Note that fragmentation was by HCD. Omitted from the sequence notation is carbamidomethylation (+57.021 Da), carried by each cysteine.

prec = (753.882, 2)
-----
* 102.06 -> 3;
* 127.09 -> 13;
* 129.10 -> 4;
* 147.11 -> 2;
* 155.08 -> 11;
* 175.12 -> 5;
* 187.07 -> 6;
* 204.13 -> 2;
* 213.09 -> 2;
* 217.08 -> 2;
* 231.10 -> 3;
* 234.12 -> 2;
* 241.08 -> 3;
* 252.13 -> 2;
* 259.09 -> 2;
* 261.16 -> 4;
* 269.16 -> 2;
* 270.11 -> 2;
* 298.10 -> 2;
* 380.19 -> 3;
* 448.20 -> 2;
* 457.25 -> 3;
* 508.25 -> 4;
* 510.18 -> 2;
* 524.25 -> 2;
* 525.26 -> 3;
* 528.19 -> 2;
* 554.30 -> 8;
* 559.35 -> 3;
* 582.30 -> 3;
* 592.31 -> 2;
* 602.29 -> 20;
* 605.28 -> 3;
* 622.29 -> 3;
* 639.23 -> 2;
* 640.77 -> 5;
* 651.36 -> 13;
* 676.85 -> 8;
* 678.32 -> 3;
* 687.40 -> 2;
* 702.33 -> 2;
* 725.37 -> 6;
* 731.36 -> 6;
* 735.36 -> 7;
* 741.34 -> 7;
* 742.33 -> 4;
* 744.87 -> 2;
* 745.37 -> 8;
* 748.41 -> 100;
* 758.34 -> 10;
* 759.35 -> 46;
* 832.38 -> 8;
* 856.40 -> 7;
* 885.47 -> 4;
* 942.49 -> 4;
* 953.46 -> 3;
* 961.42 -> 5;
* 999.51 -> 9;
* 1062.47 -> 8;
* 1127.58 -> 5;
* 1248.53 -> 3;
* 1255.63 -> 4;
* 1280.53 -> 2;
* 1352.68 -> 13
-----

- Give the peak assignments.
  127.09: a2; 155.08: b2; 175.12: y1; 234.12: b3-H2O; 252.13: b3; 380.19: b4; 457.25: y4; 508.25: b5; 554.30: y5; 605.28: internal PQQGGH; 622.29: b7; 651.36: y6; 676.85: y13^2; 725.37: y14^2; 731.36: a8; 741.34: b8-H2O; 742.33: b8-NH3; 744.87: p-H2O^2; 745.37: p-NH3^2; 748.41: y7; 759.35: b8; 856.40: b9; 885.47: y8; 942.49: y9; 953.46: b10; 999.51: y10; 1127.58: y11; 1255.63: y12; 1352.68: y13

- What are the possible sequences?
  GPPQQGGHPPPPQGR
Confidence in the match: very high

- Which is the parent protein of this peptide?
  Salivary acidic proline-rich phosphoprotein 1/2 (PRH1, P02810), residues 93 to 107.

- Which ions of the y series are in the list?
  y1, y4, y5, y6, y7, y8, y9, y10, y11, y12, y13 and y14.

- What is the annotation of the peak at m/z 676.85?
  m/z 676.85: y13^2, the last 13 residues (PQQGGHPPPPQGR), charge 2+.

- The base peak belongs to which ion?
  What appears at m/z 748.41 is y7, namely the last 7 residues (PPPPQGR), charge 1+.